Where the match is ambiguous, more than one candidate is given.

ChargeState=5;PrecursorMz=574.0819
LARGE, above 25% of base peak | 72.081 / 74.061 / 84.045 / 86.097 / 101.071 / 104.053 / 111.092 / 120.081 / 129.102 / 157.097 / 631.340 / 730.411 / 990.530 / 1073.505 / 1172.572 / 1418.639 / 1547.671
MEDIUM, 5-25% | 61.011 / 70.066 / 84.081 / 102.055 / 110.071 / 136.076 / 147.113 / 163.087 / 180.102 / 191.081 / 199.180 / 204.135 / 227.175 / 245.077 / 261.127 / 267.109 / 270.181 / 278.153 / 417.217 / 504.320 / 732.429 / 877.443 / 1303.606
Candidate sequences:
* HEHHPLHGQVMDEQTMVQDILLMK (0.90)
Elemental formula: C123H196N36O37S3
Theoretical neutral mass: 2865.3724 Da
Protein match: Beta-galactosidase (lacZ, P00722)
Location: 358-381
Protein's organism: Escherichia coli
Observed mass: 2865.373 Da
Order not shown by the fragments: H1-E2, H3-Q9, Q14-Q18, D19-I20
Explained peaks: 70.07 imm(P), 72.08 imm(V), 74.06 y1(2+), 84.05 imm(E-18), 84.08 imm(K-17), 86.10 imm(L/I), 101.07 imm(Q), 102.06 imm(E), 104.05 imm(M), 110.07 imm(H), 129.10 y1-18, 147.11 y1, 199.18 int IL-28, 227.18 int IL, 245.08 int DE, 261.13 y2-17, 267.11 b2, 278.15 y2, 504.32 y4, 732.43 y6, 1073.51 b9, 1172.57 b10, 1303.61 b11, 1418.64 b12, 1547.67 b13

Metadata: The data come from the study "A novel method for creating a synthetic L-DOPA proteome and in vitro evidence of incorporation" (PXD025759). The sample originates from Homo sapiens. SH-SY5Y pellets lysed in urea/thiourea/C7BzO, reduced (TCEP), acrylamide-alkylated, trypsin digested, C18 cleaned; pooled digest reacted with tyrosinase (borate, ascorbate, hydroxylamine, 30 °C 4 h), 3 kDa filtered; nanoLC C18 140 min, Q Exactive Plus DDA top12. The protease here was trypsin.